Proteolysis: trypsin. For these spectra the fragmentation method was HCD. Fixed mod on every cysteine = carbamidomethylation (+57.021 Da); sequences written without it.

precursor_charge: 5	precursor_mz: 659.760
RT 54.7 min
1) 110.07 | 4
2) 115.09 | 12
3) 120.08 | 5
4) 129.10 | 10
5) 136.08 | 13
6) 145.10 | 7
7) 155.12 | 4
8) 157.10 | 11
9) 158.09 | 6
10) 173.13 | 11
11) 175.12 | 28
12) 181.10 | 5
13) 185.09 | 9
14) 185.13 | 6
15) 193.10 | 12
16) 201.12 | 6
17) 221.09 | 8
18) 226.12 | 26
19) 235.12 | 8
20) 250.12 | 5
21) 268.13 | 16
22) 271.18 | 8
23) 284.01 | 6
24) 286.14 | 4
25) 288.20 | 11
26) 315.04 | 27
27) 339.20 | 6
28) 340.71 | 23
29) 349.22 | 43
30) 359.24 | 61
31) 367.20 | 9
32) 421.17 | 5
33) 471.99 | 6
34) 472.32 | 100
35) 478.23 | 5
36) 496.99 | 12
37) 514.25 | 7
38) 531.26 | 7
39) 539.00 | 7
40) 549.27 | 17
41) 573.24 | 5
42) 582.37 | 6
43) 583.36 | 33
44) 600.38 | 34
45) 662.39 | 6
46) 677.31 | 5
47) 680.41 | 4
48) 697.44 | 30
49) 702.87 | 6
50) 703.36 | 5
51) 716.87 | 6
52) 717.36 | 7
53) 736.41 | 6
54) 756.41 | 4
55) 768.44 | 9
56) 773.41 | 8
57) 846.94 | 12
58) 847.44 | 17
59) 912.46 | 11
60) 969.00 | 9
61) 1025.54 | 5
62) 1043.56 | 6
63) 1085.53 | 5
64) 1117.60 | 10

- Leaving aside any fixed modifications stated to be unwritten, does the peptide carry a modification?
  No, none to report.

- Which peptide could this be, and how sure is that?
  SPTVEYISAHPHILFMLLKGYEAPQIALR - very strong

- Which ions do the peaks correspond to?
  472.32	y4
359.24	y3
349.22	y6 2+
600.38	y5
583.36	y5-NH3
697.44	y6
175.12	y1
226.12	PQ internal
340.71	y6-NH3 2+
847.44	b15 2+ isotope
268.13	b3-H2O
136.08	imm. Y
193.10	GY-CO internal
846.94	b15 2+
173.13	TV-CO internal
157.10	a2
912.46	b16 2+
288.20	y2
1117.60	y10
185.09	b2
367.20	b4-H2O
969.00	b17 2+
271.18	y2-NH3
235.12	HP internal
773.41	b14 2+
221.09	GY internal
717.36	b13 2+ isotope
514.25	b5
339.20	PQI internal
185.13	IA internal
201.12	TV internal
158.09	y1-NH3
716.87	b13 2+
1043.56	y9-NH3
120.08	imm. F
1025.54	b18 2+
677.31	b6
421.17	GYEA internal
1085.53	b10
478.23	KGYE internal
286.14	b3
110.07	imm. H
680.41	y6-NH3

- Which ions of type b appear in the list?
  b2, b3, b5, b6, b10, b13, b14, b15, b16, b17 and b18.

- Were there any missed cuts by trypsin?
  1 left uncut: after K19.

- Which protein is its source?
  Calcium-binding protein 39-like (CAB39L, Q9H9S4), residues 113 to 141.

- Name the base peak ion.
  The peak at m/z 472.32 comes from y4, that is, the last 4 residues (IALR), charge 1+.